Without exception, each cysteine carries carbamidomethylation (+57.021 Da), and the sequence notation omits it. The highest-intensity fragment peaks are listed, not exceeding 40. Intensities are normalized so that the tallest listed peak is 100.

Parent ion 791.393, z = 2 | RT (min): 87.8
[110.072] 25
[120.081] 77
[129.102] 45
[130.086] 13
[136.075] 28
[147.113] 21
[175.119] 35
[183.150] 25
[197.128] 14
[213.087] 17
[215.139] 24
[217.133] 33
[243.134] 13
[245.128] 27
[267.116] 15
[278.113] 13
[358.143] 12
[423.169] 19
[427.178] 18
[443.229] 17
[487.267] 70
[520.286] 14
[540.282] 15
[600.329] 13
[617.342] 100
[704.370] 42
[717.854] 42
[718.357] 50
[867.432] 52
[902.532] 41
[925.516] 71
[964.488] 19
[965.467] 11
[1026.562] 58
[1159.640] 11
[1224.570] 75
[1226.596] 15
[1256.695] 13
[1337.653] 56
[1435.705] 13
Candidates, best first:
- FPID(-18.01)YPYSPPTFR [fairly confident]
PTMs: dehydration on D4; Formula: C79H104N16O19; Intensity explained: 52%; Bond coverage: 9 of 12; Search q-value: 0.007; From protein: Ubiquitin-conjugating enzyme E2 R2 (UBE2R2, Q712K3); Taxon: Homo sapiens
Fragment ions:
| m/z | ion |
|---|---|
| 120.081 | imm F |
| 136.075 | imm Y |
| 175.119 | y1 |
| 217.133 | a2 |
| 245.128 | b2 |
| 443.229 | int PPTF |
| 520.286 | y4 |
| 617.342 | y5 |
| 704.370 | y6 |
| 717.854 | y12++ |
| 718.357 | y12++ iso1 |
| 867.432 | y7 |
| 964.488 | y8 |
| 1224.570 | y10 |
| 1337.653 | y11 |

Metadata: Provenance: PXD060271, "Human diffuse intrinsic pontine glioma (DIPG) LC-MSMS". The biological source of the sample is Homo sapiens. Digestion was done with trypsin. Fragment spectra were generated by HCD and measured on Q Exactive HF.